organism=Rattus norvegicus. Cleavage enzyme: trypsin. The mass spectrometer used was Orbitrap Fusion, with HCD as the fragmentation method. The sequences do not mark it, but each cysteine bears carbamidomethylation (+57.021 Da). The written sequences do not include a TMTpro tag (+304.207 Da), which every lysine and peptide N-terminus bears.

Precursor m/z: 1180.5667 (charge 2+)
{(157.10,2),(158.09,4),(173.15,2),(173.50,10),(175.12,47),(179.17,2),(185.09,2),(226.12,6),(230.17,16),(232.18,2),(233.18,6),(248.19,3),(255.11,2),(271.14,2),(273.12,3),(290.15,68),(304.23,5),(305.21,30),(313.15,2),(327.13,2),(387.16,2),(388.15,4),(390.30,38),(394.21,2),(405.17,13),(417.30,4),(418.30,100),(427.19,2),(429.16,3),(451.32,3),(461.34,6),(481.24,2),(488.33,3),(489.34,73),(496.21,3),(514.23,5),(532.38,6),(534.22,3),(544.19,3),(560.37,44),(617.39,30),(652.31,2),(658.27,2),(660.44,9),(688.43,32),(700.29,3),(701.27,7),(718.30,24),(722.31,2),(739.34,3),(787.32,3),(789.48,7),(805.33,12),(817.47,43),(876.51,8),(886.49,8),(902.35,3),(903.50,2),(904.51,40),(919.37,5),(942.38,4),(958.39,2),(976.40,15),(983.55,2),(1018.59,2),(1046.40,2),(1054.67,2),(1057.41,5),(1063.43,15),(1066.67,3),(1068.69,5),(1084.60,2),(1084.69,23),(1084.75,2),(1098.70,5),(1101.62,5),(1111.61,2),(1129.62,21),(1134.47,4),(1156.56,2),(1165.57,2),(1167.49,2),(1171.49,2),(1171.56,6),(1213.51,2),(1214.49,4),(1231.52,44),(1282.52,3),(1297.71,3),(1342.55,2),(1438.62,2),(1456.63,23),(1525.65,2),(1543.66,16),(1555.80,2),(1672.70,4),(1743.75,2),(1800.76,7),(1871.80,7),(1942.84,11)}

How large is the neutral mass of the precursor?
Taking the proton mass 1.00728 off the m/z and then multiplying by 2 gives 2359.119 Da.

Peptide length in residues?
The peptide is 21 residues long.

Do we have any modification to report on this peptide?
No.

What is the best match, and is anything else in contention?
1. LAAGAESPQPASGNSPSEDDR | 99%

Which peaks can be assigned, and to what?
y1 (175.12) | y2 (290.15) | y3 (405.17) | y4 (534.22) | y6 (718.30) | y7 (805.33) | y8 (919.37) | y9 (976.40) | y10 (1063.43) | y11 (1134.47) | y12 (1231.52) | y14 (1456.63) | y15 (1543.66) | y16 (1672.70) | y17 (1743.75) | y18 (1800.76) | y19 (1871.80) | y20 (1942.84) | b1 (418.30) | b2 (489.34) | b3 (560.37) | b4 (617.39) | b5 (688.43) | b6 (817.47) | b7 (904.51) | b9 (1129.62) | b11 (1297.71) | b14 (1555.80) | y1-NH3 (158.09) | y2-NH3 (273.12) | y3-H2O (387.16) | y3-NH3 (388.15) | y6-H2O (700.29) | y6-NH3 (701.27) | y7-H2O (787.32) | y8-NH3 (902.35) | y9-H2O (958.39) | y10-NH3 (1046.40) | y12-H2O (1213.51) | y12-NH3 (1214.49) | y13-NH3 (1342.55) | y14-H2O (1438.62) | y15-H2O (1525.65) | b7-H2O (886.49) | b8-H2O (983.55) | b9-H2O (1111.61) | a1 (390.30) | a2 (461.34) | a3 (532.38) | a5 (660.44) | a6 (789.48) | a7 (876.51) | a9 (1101.62) | precursor-H2O++ (1171.56) | int. SP-CO (157.10) | int. SP (185.09) | int. PQ (226.12) | int. AAGA (271.14) | int. SPQ (313.15) | int. PQPA (394.21) | int. PASGN (427.19) | int. PSED (429.16) | int. PQPAS (481.24) | int. PASGNS (514.23) | int. PSEDD (544.19) | cleaved tag (305.21)

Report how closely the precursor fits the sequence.
We calculate m/z 1180.5679, so the error is -1.0 ppm.

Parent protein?
Protein kinase C epsilon type (Prkce, P09216), residues 323 to 343.

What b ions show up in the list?
b1, b2, b3, b4, b5, b6, b7, b9, b11 and b14.

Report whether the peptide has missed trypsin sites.
None.